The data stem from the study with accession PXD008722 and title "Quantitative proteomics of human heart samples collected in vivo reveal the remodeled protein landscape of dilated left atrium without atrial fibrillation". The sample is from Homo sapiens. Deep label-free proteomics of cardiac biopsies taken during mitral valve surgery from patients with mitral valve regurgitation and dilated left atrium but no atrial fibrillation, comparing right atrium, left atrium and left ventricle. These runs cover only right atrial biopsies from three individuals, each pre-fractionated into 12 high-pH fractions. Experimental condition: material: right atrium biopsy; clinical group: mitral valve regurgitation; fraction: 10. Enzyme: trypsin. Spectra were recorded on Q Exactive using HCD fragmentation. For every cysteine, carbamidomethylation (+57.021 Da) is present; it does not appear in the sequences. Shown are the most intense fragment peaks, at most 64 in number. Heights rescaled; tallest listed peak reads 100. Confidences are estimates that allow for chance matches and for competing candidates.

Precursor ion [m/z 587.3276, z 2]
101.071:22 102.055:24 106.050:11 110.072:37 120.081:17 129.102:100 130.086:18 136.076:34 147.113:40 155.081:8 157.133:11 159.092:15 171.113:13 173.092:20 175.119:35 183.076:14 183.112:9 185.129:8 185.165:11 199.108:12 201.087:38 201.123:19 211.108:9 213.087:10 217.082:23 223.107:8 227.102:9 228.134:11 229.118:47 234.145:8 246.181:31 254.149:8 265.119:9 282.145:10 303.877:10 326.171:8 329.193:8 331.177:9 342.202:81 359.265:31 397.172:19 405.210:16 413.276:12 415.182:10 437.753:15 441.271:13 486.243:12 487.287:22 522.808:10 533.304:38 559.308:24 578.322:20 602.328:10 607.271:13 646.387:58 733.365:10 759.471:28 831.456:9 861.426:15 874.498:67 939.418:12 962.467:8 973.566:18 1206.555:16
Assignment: EAVDILKTER, confident, 99%
Mods: none
Formula: C50H88N14O18
Theoretical neutral mass: 1172.6401 Da
Backbone bonds with an ion: 8 of 9
From protein: Adenosine deaminase (ADA, P00813)
Observed mass: 1172.641 Da
Order not fixed by the main ion series: T8-E9
Fragment annotation:
102.055,a(1)
173.092,a(2)
175.119,y(1)
183.076,b(2)-18
201.087,b(2)
282.145,b(3)-18
342.202,int DIL
397.172,b(4)-18
405.210,y(3)
415.182,b(4)
437.753,y(7)^2+
441.271,int VDIL
487.287,y(8)^2+
522.808,y(9)^2+
533.304,y(4)
578.322,precursor-18^2+
646.387,y(5)
759.471,y(6)
874.498,y(7)
973.566,y(8)